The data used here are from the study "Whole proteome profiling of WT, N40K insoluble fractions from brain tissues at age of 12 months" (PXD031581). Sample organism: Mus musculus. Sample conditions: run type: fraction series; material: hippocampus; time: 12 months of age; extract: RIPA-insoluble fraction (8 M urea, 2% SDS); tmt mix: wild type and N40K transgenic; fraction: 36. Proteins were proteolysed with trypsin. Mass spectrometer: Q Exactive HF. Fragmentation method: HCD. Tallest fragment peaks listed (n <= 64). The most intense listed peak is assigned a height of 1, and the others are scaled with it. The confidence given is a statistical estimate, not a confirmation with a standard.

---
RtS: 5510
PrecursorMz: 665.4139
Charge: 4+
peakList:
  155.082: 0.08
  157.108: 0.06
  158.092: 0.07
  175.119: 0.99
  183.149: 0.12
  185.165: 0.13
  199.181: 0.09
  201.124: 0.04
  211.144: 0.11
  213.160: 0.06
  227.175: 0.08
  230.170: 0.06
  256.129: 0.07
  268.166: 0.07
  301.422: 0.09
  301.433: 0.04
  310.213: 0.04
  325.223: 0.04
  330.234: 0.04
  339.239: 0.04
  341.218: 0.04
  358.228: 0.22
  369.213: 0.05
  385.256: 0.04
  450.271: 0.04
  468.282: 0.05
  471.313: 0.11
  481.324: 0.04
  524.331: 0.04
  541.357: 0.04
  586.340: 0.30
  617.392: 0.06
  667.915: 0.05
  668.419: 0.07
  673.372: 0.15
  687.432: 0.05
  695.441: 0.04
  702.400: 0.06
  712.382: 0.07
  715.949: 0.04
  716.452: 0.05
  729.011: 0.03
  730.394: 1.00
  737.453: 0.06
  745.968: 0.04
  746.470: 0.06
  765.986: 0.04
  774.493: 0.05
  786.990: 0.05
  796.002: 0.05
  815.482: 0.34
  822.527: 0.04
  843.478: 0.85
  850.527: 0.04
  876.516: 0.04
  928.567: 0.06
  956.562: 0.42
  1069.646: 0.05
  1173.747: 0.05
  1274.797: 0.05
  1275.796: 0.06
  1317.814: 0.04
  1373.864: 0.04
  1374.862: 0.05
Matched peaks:
175.119 → y1+ +R
541.357 → y4+ +PLR
695.441 → y12++
745.968 → y13++ +T
358.228 → b1+ +[TMT6plex]-Q
471.313 → b2+ +L
586.340 → b3+ +D
673.372 → b4+ +S
730.394 → b5+ +G
843.478 → b6+ +L
956.562 → b7+ +L
1069.646 → b8+ +L
157.108 → y1-H2O+
158.092 → y1-NH3+
524.331 → y4-NH3+
737.453 → y13-NH3++
786.990 → y14-NH3++
712.382 → b5-H2O+
330.234 → a1+
702.400 → a5+
815.482 → a6+
928.567 → a7+
155.082 → int GP
183.149 → int PL-CO
185.165 → int LV-CO
199.181 → int LL-CO
201.124 → int VT
211.144 → int PL
213.160 → int LV
227.175 → int LL
256.129 → int TGP
268.166 → int GPL
310.213 → int PLV
369.213 → int TGPL
230.170 → cleaved tag
746.470 → y13++ iso1
Call: [TMT6plex]-QLDSGLLLVTGPLVINRVPLRR (99%)
Modifications: a TMT 6/10/11-plex tag on the N-terminus
Elemental formula: C117[13C]4H213N34[15N]O31
Matched intensity: 83%
Protein match: Large ribosomal subunit protein eL6 (Rpl6, P47911)
Taxon: Mus musculus
Neutral mass: 2657.626 Da
Order taken from the database: G11-V18, P19-R21